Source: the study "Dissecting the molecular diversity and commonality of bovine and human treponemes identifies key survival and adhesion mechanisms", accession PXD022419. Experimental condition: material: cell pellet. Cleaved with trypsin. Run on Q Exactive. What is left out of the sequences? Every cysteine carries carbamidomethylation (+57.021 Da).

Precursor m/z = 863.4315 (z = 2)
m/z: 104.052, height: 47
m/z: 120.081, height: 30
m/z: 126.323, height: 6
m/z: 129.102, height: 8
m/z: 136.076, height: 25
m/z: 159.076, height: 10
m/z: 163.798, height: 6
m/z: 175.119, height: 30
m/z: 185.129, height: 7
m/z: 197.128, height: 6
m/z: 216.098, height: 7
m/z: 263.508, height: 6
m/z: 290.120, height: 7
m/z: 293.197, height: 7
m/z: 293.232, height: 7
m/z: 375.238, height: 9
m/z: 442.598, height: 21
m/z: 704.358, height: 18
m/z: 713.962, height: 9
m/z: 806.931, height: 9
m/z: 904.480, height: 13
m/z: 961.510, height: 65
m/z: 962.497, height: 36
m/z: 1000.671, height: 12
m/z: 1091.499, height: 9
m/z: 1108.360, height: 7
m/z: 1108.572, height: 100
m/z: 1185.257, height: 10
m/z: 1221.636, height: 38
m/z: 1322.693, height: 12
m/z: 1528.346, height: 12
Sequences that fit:
1) TGMNTLFGSIAEELSR | 0.99
Modifications: none | Formula: C73H120N20O26S | Calculated mass: 1724.8403 Da | Matched intensity: 67% | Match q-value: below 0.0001 | Protein: Magnesium-importing ATPase (mgtA, A0A0B7GW35) | Observed mass: 1724.848 Da | Order not shown by the fragments: T1-G2, S9-I10, A11-E13, L14-S15
Marked peaks:
104.052: imm. M
120.081: imm. F
159.076: b2
175.119: y1
185.129: internal IA
216.098: internal NT
290.120: b3
375.238: y3
704.358: y6
904.480: y8
961.510: y9
1108.572: y10
1221.636: y11
1322.693: y12